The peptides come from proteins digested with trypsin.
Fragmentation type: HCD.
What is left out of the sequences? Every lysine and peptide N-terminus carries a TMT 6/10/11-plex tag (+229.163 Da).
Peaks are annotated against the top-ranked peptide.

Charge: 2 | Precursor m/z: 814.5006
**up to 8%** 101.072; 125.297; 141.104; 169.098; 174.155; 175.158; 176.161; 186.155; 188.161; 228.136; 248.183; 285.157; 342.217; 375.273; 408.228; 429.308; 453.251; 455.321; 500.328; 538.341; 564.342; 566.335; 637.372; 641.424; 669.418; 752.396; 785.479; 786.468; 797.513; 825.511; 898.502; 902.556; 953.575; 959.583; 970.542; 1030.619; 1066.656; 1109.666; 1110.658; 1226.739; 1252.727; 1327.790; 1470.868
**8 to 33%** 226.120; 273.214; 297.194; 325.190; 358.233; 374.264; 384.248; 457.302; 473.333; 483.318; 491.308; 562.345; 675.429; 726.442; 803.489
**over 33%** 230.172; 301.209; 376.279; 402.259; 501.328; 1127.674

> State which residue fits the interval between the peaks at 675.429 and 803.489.
The gap equals 128.060 and corresponds to glutamine (Q), which has a residue mass of 128.059.

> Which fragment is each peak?
y1 (376.28), y2 (491.31), y3 (562.35), y4 (675.43), y5 (803.49), y6 (902.56), y7 (959.58), y8 (1030.62), y9 (1127.67), y9²⁺ (564.34), y10 (1226.74), y11 (1327.79), b1 (301.21), b2 (402.26), b3 (501.33), b5 (669.42), b6 (726.44), b7 (825.51), b8 (953.58), b9 (1066.66), b11 (1252.73), y5-H2O (785.48), y5-NH3 (786.47), y9-H2O (1109.67), b2-H2O (384.25), b3-H2O (483.32), a1 (273.21), a2 (374.26), a3 (473.33), a5 (641.42), a7 (797.51), internal-PA-CO (141.10), internal-PA (169.10), internal-PAG (226.12), internal-VQ (228.14), internal-GVQ (285.16), internal-VPAG (325.19), internal-PAGVQ (453.25), internal-PAGVQL (566.34), immonium Q (101.07), tag ion (230.17)

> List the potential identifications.
ATVPAGVQLADK, probability 0.99

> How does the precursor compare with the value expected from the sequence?
Error in ppm: +9.6 (calculated m/z 814.4928).

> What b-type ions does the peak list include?
b1, b2, b3, b5, b6, b7, b8, b9 and b11.

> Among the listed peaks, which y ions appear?
y1, y2, y3, y4, y5, y6, y7, y8, y9, y10 and y11.

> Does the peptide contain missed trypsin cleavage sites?
None present.